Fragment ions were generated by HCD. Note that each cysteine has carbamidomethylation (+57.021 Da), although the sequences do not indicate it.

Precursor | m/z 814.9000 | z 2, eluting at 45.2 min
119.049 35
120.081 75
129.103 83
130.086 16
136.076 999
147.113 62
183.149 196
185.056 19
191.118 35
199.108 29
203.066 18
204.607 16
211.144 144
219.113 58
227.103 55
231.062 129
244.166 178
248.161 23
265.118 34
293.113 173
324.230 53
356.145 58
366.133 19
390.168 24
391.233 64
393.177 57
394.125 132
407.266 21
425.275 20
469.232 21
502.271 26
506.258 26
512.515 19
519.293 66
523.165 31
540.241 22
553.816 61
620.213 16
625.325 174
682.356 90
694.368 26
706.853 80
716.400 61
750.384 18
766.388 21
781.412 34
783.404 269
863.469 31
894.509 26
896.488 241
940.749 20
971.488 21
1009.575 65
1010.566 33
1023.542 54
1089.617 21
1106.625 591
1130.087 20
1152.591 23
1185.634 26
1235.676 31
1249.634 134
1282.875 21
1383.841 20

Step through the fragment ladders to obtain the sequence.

The neutral mass is 1627.785 Da for the 2+ precursor at m/z 814.9000.

y series, C-terminal end first, starting from the mass of water plus a proton (19.018):
y1 147.113: +128.095 = K
y2 244.166: +97.053 = P
y3 391.233: +147.067 = F
y4 519.293: +128.060 = Q
y5 682.356: +163.063 = Y
y6 783.404: +101.048 = T
y7 896.488: +113.084 = L/I
y8 1009.575: +113.087 = L/I
y9 1106.625: +97.050 = P
y10 1235.676: +129.051 = E
Step from the last y ion to MH+: 393.12 = a gap, not read here

Series: b; read from: N-terminus; start: a proton (1.007):
b2 231.062: +230.055 = possibly D + D
b3 394.125: +163.063 = Y
b4 523.165: +129.040 = E

That gives <230.055>YEPLLTYQFPK; these steps do not settle the rest. Any L could be I.

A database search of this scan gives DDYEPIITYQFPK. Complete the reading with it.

230.055: DD, 230.054 by calculation
The whole peptide comes to 1627.777 Da, against 1627.785 measured.

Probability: 0.99
Peak identities: 120.081 -> imm. F | 129.103 -> y1-H2O | 130.086 -> y1-NH3 | 136.076 -> imm. Y | 147.113 -> y1 | 183.149 -> int PI-CO | 199.108 -> int EP-CO | 203.066 -> a2 | 211.144 -> int PI | 227.103 -> int EP | 231.062 -> b2 | 244.166 -> y2 | 265.118 -> int TY | 293.113 -> int YE | 324.230 -> int PII | 366.133 -> a3 | 390.168 -> int YEP | 391.233 -> y3 | 393.177 -> int TYQ | 394.125 -> b3 | 425.275 -> int PIIT | 502.271 -> y4-NH3 | 506.258 -> int ITYQ | 519.293 -> y4 | 523.165 -> b4 | 553.816 -> y9 2+ | 682.356 -> y5 | 716.400 -> int PIITYQ | 783.404 -> y6 | 896.488 -> y7 | 1009.575 -> y8 | 1106.625 -> y9 | 1235.676 -> y10